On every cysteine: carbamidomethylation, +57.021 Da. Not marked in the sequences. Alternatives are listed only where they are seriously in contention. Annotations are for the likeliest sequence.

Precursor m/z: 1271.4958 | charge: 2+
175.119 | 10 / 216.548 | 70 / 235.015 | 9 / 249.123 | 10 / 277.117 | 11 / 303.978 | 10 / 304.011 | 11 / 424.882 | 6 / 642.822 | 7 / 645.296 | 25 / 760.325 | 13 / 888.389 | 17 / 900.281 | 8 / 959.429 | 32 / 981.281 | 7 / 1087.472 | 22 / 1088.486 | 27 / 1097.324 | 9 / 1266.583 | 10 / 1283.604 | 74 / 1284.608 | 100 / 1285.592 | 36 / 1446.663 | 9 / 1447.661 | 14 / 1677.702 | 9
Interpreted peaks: 175.119 is y1, 645.296 is y5, 760.325 is y6, 888.389 is y7, 959.429 is y8, 1087.472 is y9, 1283.604 is y11, 1446.663 is y12, 277.117 is b2, 981.281 is b8, 1266.583 is y11-NH3, 249.123 is a2, 1284.608 is y11+i, 1447.661 is y12+i
Peptide call: FEEDDDDDDYPVQAQDGSYYR
Estimated confidence: 0.99
Modifications: none | Monoisotopic mass: 2540.9728 Da | Mass error: +1.7 ppm | Matched intensity: 64% | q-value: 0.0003 | Protein match: Synaptic vesicle glycoprotein 2A (sv2a, E7F6Z2) | Measured neutral mass: 2540.977 Da | Order not shown by the fragments: F1-E2, E3-D8, P11-V12, G17-Y20

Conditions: The sample is from Danio rerio. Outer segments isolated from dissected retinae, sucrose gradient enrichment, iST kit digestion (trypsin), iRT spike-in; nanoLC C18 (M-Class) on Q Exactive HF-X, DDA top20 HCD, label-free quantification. Proteolysis was carried out with trypsin. For these spectra the fragmentation method was HCD.